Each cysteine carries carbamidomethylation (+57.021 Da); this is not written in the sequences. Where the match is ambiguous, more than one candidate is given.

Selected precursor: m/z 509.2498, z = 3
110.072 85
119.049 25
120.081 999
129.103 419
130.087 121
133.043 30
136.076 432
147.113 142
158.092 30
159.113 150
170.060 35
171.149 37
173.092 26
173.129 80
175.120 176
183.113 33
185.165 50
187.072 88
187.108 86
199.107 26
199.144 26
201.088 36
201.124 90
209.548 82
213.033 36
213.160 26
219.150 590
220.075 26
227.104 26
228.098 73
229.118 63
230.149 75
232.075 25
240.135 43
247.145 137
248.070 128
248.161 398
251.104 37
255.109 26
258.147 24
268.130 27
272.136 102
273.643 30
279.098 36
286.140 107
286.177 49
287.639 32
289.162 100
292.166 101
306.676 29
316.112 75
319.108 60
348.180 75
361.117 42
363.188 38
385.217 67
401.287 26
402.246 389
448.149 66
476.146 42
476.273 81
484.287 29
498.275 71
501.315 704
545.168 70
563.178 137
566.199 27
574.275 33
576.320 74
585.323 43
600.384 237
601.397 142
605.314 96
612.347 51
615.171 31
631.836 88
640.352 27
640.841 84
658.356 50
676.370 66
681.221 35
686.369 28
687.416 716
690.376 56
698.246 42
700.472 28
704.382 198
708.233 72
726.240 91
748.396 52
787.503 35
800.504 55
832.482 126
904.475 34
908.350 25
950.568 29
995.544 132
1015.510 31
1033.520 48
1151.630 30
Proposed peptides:
1) SCAEDYLSVVLNR (prob. 0.99)
Molecular formula: C64H104N18O23S; Theoretical neutral mass: 1524.7242 Da; Mass error: +2.2 ppm; Bond coverage: 11 of 12; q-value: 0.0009; Observed mass: 1524.728 Da; Specificity: one end was not made by the enzyme; Order not shown by the fragments: S1-C2
Annotated peaks: 175.12 y1; 289.16 y2; 402.25 y3; 501.32 y4; 600.38 y5; 687.42 y6; 800.50 y7; 248.07 b2; 319.11 b3; 448.15 b4; 563.18 b5; 726.24 b6; 158.09 y1-NH3; 272.14 y2-NH3; 385.22 y3-NH3; 484.29 y4-NH3; 545.17 b5-H2O; 708.23 b6-H2O; 908.35 b8-H2O; 220.08 a2; 698.25 a6; 286.18 int SVV; 316.11 int AED; 361.12 int CAE; 476.15 int CAED; 133.04 Imm-C(cam); 136.08 Imm-Y

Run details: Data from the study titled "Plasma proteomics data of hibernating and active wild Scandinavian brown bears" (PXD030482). Species: Ursus arctos arctos. The sample: material: blood plasma (EDTA); extract: 50K MWCO filter permeate. enzyme=trypsin. Fragmentation: HCD; instrument: Q Exactive HF.